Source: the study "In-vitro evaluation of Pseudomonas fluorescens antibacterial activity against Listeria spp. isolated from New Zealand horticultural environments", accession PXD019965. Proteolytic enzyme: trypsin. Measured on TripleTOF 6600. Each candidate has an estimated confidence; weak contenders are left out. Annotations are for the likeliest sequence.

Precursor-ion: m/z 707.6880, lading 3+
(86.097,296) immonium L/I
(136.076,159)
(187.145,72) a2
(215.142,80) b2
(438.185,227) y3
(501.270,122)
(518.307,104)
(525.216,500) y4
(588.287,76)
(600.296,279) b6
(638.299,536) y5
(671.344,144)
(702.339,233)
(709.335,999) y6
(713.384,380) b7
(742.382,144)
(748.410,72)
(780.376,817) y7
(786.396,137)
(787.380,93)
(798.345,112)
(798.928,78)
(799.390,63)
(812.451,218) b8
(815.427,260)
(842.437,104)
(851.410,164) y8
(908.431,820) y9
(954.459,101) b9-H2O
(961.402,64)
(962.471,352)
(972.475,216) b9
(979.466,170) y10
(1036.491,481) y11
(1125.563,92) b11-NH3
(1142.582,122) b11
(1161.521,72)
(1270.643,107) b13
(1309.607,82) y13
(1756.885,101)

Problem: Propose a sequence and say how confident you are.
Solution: TLADAQIVC[Carbamidomethyl]LGAGAAAISC[Carbamidomethyl]MK (99%)

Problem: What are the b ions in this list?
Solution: b2, b6, b7, b8, b9, b11 and b13.